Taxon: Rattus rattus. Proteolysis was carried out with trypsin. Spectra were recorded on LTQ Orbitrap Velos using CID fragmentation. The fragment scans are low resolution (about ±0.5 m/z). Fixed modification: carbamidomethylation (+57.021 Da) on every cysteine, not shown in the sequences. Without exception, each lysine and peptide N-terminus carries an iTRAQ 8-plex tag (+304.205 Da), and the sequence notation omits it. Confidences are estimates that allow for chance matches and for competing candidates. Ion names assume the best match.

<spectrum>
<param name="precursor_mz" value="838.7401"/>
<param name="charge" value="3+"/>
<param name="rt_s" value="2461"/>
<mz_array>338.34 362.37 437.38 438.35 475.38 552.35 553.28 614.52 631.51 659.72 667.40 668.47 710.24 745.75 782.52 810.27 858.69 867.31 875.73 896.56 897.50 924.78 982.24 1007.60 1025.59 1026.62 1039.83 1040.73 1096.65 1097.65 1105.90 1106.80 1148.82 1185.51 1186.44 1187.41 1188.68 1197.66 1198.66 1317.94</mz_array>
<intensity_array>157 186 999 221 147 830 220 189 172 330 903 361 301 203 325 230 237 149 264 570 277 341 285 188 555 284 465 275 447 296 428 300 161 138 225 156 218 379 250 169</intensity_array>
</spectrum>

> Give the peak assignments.
338.34: y2
437.38: y3
552.35: y4
667.40: y5
782.52: y6
896.56: y7
1025.59: y8
1096.65: y9
1197.66: y10
362.37: b1
475.38: b2
631.51: b3
875.73: b5
1188.68: b8
1317.94: b9
659.72: b9(2+)
710.24: b10(2+)
745.75: b11(2+)
810.27: b12(2+)
867.31: b13(2+)
924.78: b14(2+)
982.24: b15(2+)
1039.83: b16(2+)
1007.60: y8-H2O
614.52: b3-NH3
858.69: b5-NH3 or b13-NH3(2+)
438.35: y3 isotope
553.28: y4 isotope
668.47: y5 isotope
897.50: y7 isotope
1026.62: y8 isotope
1097.65: y9 isotope
1198.66: y10 isotope

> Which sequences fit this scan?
{"GIRPFPSEETAENDDDVYR": "secure"}